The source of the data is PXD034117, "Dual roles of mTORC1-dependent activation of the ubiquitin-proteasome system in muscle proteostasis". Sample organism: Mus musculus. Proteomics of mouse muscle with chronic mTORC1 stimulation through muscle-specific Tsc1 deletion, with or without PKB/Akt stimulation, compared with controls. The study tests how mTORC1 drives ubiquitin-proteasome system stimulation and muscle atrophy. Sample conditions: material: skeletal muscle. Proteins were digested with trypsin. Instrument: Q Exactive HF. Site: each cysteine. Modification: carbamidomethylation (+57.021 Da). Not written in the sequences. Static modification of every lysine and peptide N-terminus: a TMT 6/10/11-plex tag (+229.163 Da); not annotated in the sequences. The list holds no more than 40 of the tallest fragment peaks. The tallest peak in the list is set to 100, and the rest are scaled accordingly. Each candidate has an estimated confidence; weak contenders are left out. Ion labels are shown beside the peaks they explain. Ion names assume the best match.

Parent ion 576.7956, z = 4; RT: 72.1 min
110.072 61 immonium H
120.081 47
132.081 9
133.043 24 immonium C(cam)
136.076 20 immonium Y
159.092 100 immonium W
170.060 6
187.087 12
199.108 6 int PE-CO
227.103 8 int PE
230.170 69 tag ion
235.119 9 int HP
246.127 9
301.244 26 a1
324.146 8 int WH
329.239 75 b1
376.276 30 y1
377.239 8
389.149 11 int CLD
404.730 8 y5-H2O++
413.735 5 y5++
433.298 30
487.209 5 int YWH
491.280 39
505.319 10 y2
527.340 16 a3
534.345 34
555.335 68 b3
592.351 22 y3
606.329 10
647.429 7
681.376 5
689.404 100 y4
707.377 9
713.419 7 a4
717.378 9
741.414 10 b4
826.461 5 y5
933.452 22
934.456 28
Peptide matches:
  VPEWCLDYWHPSEK 99%
Mods: only the fixed ones; Calculated monoisotopic mass: 2303.1451 Da; Error: +3.6 ppm; Matched intensity: 71%; Bonds covered: 8 of 13; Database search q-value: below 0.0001; Protein: NADH dehydrogenase [ubiquinone] 1 beta subcomplex subunit 9 (Ndufb9, Q9CQJ8); Location: 99-112; Protein's organism: Mus musculus; Measured neutral mass: 2303.153 Da; Order not fixed by the main ion series: P2-E3, C5-W9
Apparently also in the isolation window: FNPETDFLTGK/3 at m/z 576.32, with y2 433.298, b2 491.280, y3 534.345, y4 647.429, b4 717.378, b6 933.452